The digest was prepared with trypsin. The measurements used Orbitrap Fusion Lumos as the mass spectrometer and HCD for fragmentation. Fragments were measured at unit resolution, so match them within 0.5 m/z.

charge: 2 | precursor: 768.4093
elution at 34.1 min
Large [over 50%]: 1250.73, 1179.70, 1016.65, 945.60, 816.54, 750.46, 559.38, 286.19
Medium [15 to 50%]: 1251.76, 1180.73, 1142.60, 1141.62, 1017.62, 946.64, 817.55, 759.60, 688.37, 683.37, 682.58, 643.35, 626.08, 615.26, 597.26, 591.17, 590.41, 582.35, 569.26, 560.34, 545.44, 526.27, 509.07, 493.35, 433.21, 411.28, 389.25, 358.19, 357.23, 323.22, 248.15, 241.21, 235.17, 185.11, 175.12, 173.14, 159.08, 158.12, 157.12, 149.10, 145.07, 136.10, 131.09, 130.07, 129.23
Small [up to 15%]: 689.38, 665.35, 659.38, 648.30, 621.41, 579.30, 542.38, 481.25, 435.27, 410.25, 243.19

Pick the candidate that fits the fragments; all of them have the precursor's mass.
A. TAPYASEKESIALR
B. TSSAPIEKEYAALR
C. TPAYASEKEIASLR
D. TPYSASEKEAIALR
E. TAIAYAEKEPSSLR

E (TAIAYAEKEPSSLR). Per candidate, the matched b and y ions number 9 for A, 1 for B, 8 for C, 4 for D and 16 for E.

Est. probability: 0.99
Identified fragments: [(136.10, "imm. Y"), (145.07, "a2"), (157.12, "y1-H2O"), (158.12, "y1-NH3"), (173.14, "b2"), (175.12, "y1"), (286.19, "b3"), (357.23, "b4"), (509.07, "y9²⁺"), (542.38, "y5-NH3"), (559.38, "y5"), (560.34, "y5 13C"), (590.41, "y10²⁺"), (626.08, "y11²⁺"), (682.58, "y12²⁺"), (688.37, "y6"), (689.38, "y6 13C"), (759.60, "prec-H2O²⁺"), (816.54, "y7"), (817.55, "y7 13C"), (945.60, "y8"), (946.64, "y8 13C"), (1016.65, "y9"), (1017.62, "y9 13C"), (1179.70, "y10"), (1180.73, "y10 13C"), (1250.73, "y11"), (1251.76, "y11 13C")]